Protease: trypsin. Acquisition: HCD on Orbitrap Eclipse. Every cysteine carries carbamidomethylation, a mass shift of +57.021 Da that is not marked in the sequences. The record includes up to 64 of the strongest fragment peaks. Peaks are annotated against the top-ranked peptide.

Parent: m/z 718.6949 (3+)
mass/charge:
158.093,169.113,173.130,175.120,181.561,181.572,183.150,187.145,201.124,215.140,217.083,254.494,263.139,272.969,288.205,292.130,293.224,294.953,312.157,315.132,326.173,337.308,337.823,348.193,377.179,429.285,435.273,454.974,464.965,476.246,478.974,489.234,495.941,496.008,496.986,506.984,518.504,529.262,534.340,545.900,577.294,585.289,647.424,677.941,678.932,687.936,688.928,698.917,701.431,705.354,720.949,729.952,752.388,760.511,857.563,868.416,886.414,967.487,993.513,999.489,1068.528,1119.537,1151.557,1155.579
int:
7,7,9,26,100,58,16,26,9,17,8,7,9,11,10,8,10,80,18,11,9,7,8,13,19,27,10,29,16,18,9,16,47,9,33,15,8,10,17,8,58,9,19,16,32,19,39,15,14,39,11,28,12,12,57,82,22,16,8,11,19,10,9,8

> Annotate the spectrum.
175.120	y1
377.179	y3
476.246	y4
577.294	y5
705.354	y6
868.416	y7
967.487	y8
1068.528	y9
1155.579	y10
215.140	b2
529.262	b5
886.414	b8
999.489	b9
158.093	y1-NH3
187.145	a2
315.132	internal AQD

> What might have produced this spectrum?
TLAQDLEDLSTVYQTVSDR (near certain, 99%)

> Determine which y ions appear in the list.
y1, y3, y4, y5, y6, y7, y8, y9 and y10.

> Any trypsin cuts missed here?
No, none.

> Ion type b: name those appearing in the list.
b2, b5, b8 and b9.

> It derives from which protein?
Putative uncharacterized protein YDL057W (YDL057W, Q07379), residues 121 to 139.